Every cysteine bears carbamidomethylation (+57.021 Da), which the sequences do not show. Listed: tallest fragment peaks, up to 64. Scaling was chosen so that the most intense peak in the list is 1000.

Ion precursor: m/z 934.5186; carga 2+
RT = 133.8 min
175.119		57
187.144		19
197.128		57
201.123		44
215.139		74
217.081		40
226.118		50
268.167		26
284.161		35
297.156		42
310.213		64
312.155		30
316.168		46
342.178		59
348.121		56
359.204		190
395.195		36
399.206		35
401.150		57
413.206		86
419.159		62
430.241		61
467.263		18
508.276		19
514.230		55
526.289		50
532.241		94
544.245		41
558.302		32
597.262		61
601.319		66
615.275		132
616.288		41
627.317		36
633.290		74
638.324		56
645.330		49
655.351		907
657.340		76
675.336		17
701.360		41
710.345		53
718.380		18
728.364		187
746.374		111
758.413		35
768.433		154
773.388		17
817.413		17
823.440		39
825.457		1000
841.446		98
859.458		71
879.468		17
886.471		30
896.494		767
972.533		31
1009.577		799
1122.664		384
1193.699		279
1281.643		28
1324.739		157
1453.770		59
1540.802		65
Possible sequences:
1. LTLSEMAILAGLPQAPSR | confident
Molecular formula: C82H142N22O25S
Monoisotopic mass: 1867.0237 Da
Matched intensity: 83%
Cleavages seen: 15 of 17
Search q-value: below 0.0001
From protein: Penicillin-binding protein 1A (B9G79_17495, A0A1Z3NCN7)
Residues: 189-206
Annotated peaks: y1 at 175.119; y3 at 359.204; y4 at 430.241; y5 at 558.302; y6 at 655.351; y7 at 768.433; y8 at 825.457; y9 at 896.494; y10 at 1009.577; y11 at 1122.664; y12 at 1193.699; y13 at 1324.739; y14 at 1453.770; y15 at 1540.802; b2 at 215.139; b6 at 675.336; b7 at 746.374; b8 at 859.458; b9 at 972.533; y3-NH3 at 342.178; y6-NH3 at 638.324; y9-NH3 at 879.468; b2-H2O at 197.128; b3-H2O at 310.213; b5-H2O at 526.289; b7-H2O at 728.364; b8-H2O at 841.446; a2 at 187.144; a7 at 718.380; internal LS at 201.123; internal SE at 217.081; internal PQ at 226.118; internal GLP at 268.167; internal PQA at 297.156; internal MAI at 316.168; internal SEM at 348.121; internal SEMA at 419.159

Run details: Experimental condition: organism: Bdellovibrio bacteriovorus; material: cells; extract: whole cell extract; method: Q Exactive, HCD, 120 min gradient. The digesting enzyme was trypsin. The experiment used HCD for fragmentation.